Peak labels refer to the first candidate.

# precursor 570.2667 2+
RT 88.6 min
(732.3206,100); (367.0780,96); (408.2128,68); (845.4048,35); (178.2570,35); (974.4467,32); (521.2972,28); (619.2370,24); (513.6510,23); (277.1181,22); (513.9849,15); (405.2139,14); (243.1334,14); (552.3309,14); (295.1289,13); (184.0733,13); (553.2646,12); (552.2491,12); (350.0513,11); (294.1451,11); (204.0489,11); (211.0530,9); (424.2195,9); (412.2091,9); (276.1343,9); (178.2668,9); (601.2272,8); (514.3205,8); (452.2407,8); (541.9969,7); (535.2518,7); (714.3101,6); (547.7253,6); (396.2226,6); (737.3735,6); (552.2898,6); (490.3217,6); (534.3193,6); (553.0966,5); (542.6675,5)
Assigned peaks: 295.1289 = y2 +EF, 408.2128 = y3 +I, 521.2972 = y4 +I, 737.3735 = y6 +SE, 619.2370 = b5, 732.3206 = b6 +I, 845.4048 = b7 +I, 974.4467 = b8 +E, 277.1181 = y2-H2O, 601.2272 = b5-H2O, 714.3101 = b6-H2O, 243.1334 = internal-EI
Possible identities:
1. SEWSEIIEF	99%
PTMs: none; Chemical formula: C53H74N10O18; Calculated monoisotopic mass: 1138.5183 Da; Explained intensity: 48%; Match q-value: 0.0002; From protein: Phytanoyl-CoA hydroxylase-interacting protein-like (PHYHIPL, Q96FC7); Protein positions: 148-156; Observed mass: 1138.519 Da; Order taken from the database: S1-W3, S4-E5

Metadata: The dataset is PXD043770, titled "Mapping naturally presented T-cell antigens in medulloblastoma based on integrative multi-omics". The origin of the sample is Homo sapiens. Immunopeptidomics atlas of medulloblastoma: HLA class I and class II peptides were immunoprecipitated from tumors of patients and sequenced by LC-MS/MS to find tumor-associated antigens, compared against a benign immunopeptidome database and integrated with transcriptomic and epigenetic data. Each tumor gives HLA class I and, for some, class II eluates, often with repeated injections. No enzymatic digestion preceded the measurement of these peptides. Precursors were fragmented using CID; instrument: Orbitrap Fusion Lumos.